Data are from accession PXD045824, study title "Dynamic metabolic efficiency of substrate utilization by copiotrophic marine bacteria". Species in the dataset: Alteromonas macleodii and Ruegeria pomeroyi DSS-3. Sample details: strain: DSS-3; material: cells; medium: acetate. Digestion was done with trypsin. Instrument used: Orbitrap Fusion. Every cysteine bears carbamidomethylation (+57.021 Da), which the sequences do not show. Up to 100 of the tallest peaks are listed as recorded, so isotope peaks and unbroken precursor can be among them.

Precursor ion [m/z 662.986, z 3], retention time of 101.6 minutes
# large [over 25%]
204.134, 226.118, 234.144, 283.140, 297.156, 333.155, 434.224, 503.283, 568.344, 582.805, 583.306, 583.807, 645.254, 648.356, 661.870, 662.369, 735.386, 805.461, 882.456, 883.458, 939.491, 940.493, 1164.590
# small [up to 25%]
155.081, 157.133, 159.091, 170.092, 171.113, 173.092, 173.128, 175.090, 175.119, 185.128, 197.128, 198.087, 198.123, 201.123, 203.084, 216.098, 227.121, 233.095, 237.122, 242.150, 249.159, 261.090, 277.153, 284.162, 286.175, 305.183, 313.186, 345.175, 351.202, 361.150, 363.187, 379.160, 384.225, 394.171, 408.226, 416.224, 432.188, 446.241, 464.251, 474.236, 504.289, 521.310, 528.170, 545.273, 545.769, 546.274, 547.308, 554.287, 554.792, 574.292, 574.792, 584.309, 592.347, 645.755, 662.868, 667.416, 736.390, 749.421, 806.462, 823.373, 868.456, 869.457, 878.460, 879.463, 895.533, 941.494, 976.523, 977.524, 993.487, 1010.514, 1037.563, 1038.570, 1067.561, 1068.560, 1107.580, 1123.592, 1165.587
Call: GGTYLAMEGPQFSTLAESK [almost certain]
Mods: none
Molecular formula: C87H135N21O30S
Calculated mass: 1985.9404 Da
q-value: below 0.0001
Protein match: S-methyl-5'-thioadenosine phosphorylase (mtaP, Q5LNZ2)
Species: Ruegeria pomeroyi
Neutral mass: 1985.936 Da
Residues the ladder does not order: G1-T3, L5-E8, S18-K19
Peak labels: y3-H2O²⁺ (173.092), b3-H2O (198.087), b3 (216.098), y2 (234.144), internal GPQ (283.140), internal TLA (286.175), y3-H2O (345.175), b4-H2O (361.150), y3 (363.187), b4 (379.160), y4 (434.224), b5-H2O (474.236), b6-H2O (545.273), b6-H2O isotope (546.274), y5 (547.308), y10²⁺ (554.287), y10²⁺ isotope (554.792), y6 (648.356), y7 (735.386), y7 isotope (736.390), y8 (882.456), y8 isotope (883.458), y9-NH3 (993.487), y9 (1010.514), y11 (1164.590), y11 isotope (1165.587)